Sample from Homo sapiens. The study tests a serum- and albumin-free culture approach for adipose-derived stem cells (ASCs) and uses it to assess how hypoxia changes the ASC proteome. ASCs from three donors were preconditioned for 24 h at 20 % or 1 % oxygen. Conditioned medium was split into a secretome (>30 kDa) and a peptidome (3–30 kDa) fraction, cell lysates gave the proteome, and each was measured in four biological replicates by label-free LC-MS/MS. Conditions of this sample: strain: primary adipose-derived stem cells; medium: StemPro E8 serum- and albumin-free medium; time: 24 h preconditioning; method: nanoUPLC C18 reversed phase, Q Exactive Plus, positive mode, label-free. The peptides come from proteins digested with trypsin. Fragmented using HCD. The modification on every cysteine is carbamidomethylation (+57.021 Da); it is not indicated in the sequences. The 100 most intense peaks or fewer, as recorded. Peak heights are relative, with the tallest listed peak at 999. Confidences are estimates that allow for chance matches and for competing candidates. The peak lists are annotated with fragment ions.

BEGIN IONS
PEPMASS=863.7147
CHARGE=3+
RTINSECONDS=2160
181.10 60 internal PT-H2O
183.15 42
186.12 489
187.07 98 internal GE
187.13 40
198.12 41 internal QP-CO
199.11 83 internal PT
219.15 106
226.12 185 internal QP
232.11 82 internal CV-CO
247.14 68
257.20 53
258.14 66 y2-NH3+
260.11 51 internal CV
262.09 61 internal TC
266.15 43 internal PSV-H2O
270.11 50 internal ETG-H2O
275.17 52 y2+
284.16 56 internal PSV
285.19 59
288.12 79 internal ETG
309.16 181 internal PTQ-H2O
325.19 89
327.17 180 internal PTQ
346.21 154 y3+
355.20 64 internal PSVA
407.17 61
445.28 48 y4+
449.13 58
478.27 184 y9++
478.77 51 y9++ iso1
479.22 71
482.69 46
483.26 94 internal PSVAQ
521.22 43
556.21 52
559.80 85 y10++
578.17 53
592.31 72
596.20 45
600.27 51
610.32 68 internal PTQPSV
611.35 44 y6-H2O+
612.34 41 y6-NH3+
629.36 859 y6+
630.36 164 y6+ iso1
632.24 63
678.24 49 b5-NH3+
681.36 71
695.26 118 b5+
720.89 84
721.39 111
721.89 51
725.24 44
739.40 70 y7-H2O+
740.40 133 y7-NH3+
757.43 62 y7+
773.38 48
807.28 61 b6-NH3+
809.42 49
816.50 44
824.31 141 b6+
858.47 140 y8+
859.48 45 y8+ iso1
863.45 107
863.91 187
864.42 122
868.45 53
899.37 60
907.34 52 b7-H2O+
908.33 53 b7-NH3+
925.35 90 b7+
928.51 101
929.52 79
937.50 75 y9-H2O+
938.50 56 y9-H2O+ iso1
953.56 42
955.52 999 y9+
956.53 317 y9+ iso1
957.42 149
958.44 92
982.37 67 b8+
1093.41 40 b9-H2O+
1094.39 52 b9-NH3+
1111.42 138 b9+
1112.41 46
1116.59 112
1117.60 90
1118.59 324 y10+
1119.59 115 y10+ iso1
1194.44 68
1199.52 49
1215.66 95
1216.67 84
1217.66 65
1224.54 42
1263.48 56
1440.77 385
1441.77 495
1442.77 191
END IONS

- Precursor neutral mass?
  2588.122 Da, which is the difference m/z − 1.00728 multiplied by 3.

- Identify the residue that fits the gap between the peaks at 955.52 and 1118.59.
  That is a gap of 163.07, so it matches tyrosine (Y) (residue mass 163.06).

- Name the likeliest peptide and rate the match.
  (carb)-VFCNMETGETCVYPTQPSVAQK
Confidence: 99%

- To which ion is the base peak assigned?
  It is y9+ at m/z 955.52: the last 9 residues (PTQPSVAQK), charge 1+.